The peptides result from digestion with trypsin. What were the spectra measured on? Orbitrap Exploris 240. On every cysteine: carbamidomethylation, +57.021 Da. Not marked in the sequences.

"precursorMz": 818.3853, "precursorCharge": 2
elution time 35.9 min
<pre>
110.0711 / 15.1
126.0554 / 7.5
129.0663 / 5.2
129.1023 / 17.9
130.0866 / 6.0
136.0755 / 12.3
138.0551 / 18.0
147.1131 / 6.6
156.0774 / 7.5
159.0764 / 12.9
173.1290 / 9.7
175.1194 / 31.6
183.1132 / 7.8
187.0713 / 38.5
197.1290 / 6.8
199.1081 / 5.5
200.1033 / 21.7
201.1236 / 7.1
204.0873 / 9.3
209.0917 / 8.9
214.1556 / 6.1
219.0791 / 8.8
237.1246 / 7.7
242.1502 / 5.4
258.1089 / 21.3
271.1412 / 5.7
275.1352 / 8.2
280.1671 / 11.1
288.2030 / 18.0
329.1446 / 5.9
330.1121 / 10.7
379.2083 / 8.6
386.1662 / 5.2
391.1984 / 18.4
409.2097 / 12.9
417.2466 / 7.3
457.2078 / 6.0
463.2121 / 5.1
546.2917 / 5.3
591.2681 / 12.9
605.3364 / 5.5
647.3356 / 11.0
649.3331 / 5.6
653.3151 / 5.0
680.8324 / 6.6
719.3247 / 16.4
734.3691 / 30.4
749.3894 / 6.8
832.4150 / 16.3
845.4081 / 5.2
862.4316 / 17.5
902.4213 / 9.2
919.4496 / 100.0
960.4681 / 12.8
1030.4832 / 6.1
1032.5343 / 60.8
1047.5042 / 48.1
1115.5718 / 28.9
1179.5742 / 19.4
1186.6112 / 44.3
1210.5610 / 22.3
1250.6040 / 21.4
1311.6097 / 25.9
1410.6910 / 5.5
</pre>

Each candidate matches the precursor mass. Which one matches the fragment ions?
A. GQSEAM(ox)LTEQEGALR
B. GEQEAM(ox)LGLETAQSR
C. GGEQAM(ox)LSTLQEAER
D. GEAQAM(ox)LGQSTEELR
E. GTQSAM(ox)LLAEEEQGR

Option D, GEAQAM(ox)LGQSTEELR. Counting the matched b and y ions gives 2 for A, 2 for B, 1 for C, 15 for D and 2 for E.

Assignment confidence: 0.99
Explained peaks:
m/z 159.0764: a2
m/z 175.1194: y1
m/z 187.0713: b2
m/z 200.1033: internal AQ
m/z 219.0791: internal AM(ox)
m/z 258.1089: b3
m/z 271.1412: internal AQA
m/z 288.2030: y2
m/z 329.1446: internal EAQ
m/z 386.1662: b4
m/z 417.2466: y3
m/z 457.2078: b5
m/z 546.2917: y4
m/z 647.3356: y5
m/z 680.8324: y12-H2O^2+
m/z 734.3691: y6
m/z 845.4081: y7-NH3
m/z 862.4316: y7
m/z 919.4496: y8
m/z 1032.5343: y9
m/z 1115.5718: y10-CH4SO
m/z 1179.5742: y10
m/z 1186.6112: y11-CH4SO
m/z 1250.6040: y11